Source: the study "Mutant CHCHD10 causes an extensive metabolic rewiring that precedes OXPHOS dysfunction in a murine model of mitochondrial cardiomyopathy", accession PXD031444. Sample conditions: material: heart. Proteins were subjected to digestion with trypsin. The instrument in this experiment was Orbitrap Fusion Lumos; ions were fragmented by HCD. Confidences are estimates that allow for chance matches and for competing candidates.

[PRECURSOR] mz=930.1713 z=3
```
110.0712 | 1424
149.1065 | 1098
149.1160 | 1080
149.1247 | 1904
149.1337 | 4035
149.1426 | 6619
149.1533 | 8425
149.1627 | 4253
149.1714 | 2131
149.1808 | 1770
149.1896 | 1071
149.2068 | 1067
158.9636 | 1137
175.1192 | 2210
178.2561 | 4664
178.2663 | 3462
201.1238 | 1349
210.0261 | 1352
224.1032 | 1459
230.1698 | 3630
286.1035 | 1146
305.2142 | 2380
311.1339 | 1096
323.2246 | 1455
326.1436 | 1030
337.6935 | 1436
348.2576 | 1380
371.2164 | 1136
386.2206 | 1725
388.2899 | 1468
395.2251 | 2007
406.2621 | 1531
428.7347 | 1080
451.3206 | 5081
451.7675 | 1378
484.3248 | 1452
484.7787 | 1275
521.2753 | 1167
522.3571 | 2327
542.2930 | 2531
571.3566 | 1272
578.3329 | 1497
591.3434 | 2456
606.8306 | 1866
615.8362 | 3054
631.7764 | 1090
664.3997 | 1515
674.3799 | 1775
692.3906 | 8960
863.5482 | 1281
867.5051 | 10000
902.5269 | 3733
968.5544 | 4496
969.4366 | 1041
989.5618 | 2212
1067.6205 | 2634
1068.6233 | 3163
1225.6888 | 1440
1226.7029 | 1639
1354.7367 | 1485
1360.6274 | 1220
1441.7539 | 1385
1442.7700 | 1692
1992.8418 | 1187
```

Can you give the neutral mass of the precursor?
The neutral mass is 2787.492 Da, from (m/z − 1.00728) × 3.

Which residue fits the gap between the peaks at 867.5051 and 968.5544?
Peak-to-peak difference 101.0493; matches threonine (T), residue mass 101.0477.

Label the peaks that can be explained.
y1 = 175.1192 | y4 = 484.3248 | y5 = 571.3566 | y8 = 867.5051 | y9 = 968.5544 | y9 2+ = 484.7787 | y10 = 1067.6205 | y12 = 1225.6888 | y13 = 1354.7367 | y14 = 1441.7539 | b1 = 406.2621 | b3 = 591.3434 | b4 = 692.3906 | b6 = 902.5269 | b7 = 989.5618 | b4-H2O = 674.3799 | a4 = 664.3997 | intact tag = 305.2142 | y10 M+1 = 1068.6233 | y12 M+1 = 1226.7029

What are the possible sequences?
[+304.2071]-TANTPLSGTTVSESAVTPAQSPVLR
Estimated probability: 99%

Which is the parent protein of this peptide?
Polypyrimidine tract-binding protein 2 (Ptbp2, Q91Z31), residues 158 to 182.

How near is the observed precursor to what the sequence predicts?
The calculated m/z comes out at 930.1719, for an error of -0.7 ppm.

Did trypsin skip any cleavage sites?
Zero missed sites.

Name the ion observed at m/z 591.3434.
The ion b3 accounts for m/z 591.3434: the first 3 residues (TAN), charge 1+.